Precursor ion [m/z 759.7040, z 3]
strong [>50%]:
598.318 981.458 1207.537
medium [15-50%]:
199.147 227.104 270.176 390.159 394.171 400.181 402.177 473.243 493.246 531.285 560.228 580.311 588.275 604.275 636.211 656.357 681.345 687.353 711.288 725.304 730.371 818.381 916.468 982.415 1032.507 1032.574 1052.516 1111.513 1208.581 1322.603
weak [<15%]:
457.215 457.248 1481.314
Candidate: VVAVNDPFIDPEYMVYMFK
Match probability: 99%
Alternative assignments: none in contention
Molecular formula: C108H157N21O29S2
Calculated monoisotopic mass: 2276.0898 Da
Mass error: +0.2 ppm
Explained intensity: 49%
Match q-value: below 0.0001
Measured neutral mass: 2276.090 Da
Residues whose order the peaks leave open: V4-D6, P7-I9, P11-E12, Y16-K19
Peak assignments:
* 199.15 = b(2)
* 270.18 = b(3)
* 400.18 = internal AVND
* 580.31 = b(6)-H2O
* 588.28 = y(4)
* 598.32 = b(6)
* 604.28 = y(9)^2
* 687.35 = y(5)
* 818.38 = y(6)
* 981.46 = y(7)
* 1052.52 = b(10)-H2O
* 1207.54 = y(9)
* 1322.60 = y(10)

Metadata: Sample from Sus scrofa domesticus. Sample details: material: spermatozoa. Digestion was done with trypsin. Instrument = TripleTOF 5600.